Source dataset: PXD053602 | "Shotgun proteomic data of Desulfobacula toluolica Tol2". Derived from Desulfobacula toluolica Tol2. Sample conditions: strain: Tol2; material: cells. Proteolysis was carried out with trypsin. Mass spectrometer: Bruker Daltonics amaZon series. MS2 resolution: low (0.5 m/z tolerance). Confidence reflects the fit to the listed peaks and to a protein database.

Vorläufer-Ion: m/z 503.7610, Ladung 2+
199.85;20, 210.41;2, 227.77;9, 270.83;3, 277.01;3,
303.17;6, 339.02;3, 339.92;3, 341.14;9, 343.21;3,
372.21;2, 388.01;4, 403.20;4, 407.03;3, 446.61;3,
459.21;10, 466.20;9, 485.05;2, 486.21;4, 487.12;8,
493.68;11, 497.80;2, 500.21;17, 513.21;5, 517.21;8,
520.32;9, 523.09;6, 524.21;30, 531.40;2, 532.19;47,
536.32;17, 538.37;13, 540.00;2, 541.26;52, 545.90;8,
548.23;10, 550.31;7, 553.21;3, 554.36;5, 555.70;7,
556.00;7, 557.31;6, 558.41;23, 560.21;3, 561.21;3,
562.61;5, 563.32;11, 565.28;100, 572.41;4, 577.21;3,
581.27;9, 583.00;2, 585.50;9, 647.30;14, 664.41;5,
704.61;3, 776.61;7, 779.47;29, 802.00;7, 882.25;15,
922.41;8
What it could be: {"NIDVVYGAR": "99%"}
Modified residues: none
Error: -16.8 ppm
From protein: AsrB1: predicted anaerobic sulfite reductase, subunit B (asrB1, K0NKY6)
Species: Desulfobacula toluolica
Neutral mass: 1005.507 Da
Order not shown by the fragments: N1-I2, G7-R9
Peak assignments: y3 303.17, y4 466.20, y5 565.28, y6 664.41, y7 779.47, b3 343.21, b5 541.26, y5-NH3 548.23, y6-NH3 647.30, b5-NH3 524.21